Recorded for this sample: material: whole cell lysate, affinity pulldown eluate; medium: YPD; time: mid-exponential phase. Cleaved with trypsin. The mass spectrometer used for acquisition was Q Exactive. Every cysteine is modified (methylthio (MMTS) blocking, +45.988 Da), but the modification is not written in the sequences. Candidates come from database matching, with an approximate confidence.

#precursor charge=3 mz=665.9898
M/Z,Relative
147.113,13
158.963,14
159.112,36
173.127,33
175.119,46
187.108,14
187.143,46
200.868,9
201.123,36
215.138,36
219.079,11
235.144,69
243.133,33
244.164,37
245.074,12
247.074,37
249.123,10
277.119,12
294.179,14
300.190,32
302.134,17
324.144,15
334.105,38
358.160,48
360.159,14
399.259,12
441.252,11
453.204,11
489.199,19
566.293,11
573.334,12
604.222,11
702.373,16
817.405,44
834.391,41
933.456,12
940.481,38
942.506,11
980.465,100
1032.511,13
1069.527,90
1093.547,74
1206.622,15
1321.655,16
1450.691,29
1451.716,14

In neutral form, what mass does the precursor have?
Result 1994.948 Da; calc: (m/z − 1.00728) × 3.

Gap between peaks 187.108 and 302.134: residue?
Subtraction gives 115.026, which matches the residue mass of aspartate (D) (115.027).

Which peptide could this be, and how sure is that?
  VSDMLEDIIYDENSKPK, probability 99%

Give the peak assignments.
y1 (147.113) | a2 (159.112) | b2 (187.108) | y2 (244.164) | b3 (302.134) | int. SDM (334.105) | int. LED (358.160) | int. DML (360.159) | int. DMLE (489.199) | y5 (573.334) | y6 (702.373) | y7 (817.405) | y8 (980.465) | y9 (1093.547) | y10 (1206.622) | y11 (1321.655) | y12 (1450.691)

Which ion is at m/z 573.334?
For m/z 573.334, the assignment is y5: the last 5 residues (NSKPK), charge 1+.

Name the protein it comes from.
ATP-dependent helicase FUN30 (FUN30, P31380), residues 1111 to 1127.

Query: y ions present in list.
y1, y2, y5, y6, y7, y8, y9, y10, y11 and y12.